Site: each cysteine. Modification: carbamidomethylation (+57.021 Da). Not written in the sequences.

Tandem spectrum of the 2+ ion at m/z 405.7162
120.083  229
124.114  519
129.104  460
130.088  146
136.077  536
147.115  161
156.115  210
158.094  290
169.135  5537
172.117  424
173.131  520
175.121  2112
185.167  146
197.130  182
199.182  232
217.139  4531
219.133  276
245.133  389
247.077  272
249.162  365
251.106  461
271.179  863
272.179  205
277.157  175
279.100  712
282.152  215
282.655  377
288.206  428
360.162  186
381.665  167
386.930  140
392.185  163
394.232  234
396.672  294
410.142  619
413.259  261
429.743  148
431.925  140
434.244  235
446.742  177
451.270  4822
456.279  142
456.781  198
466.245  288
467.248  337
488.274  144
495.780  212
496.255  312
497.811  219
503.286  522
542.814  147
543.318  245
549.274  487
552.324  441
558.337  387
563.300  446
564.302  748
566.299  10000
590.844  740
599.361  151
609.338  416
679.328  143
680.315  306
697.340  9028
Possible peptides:
1. IMDYIR (near certain)
Modified residues: none
Molecular formula: C36H59N9O10S
Theoretical neutral mass: 809.4106 Da
Precursor mass error: +9.0 ppm
Matched intensity: 68%
Backbone bonds with an ion: 5 of 5
Neutral mass: 809.418 Da
Stretches of unproven order: none
Matched peaks:
120.083  229 "?"
124.114  519 "?"
129.104  460 "?"
130.088  146 "?"
136.077  536 "Imm-Y"
147.115  161 "?"
156.115  210 "?"
158.094  290 "y1-NH3"
169.135  5537 "?"
172.117  424 "?"
173.131  520 "?"
175.121  2112 "y1"
185.167  146 "?"
197.130  182 "?"
199.182  232 "?"
217.139  4531 "a2"
219.133  276 "?"
245.133  389 "b2"
247.077  272 "internal MD"
249.162  365 "internal YI-CO"
251.106  461 "internal DY-CO"
271.179  863 "y2-NH3"
272.179  205 "?"
277.157  175 "internal YI"
279.100  712 "internal DY"
282.152  215 "?"
282.655  377 "?"
288.206  428 "y2"
360.162  186 "b3"
381.665  167 "?"
386.930  140 "?"
392.185  163 "internal DYI"
394.232  234 "?"
396.672  294 "?"
410.142  619 "internal MDY"
413.259  261 "?"
429.743  148 "?"
431.925  140 "?"
434.244  235 "y3-NH3"
446.742  177 "?"
451.270  4822 "y3"
456.279  142 "?"
456.781  198 "?"
466.245  288 "?"
467.248  337 "?"
488.274  144 "?"
495.780  212 "?"
496.255  312 "?"
497.811  219 "?"
503.286  522 "?"
542.814  147 "?"
543.318  245 "?"
549.274  487 "y4-NH3"
552.324  441 "?"
558.337  387 "?"
563.300  446 "?"
564.302  748 "?"
566.299  10000 "y4"
590.844  740 "?"
599.361  151 "?"
609.338  416 "?"
679.328  143 "y5-H2O"
680.315  306 "y5-NH3"
697.340  9028 "y5"

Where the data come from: The sample was prepared from Homo sapiens. Proteolytic enzyme: trypsin. Precursors were fragmented using HCD.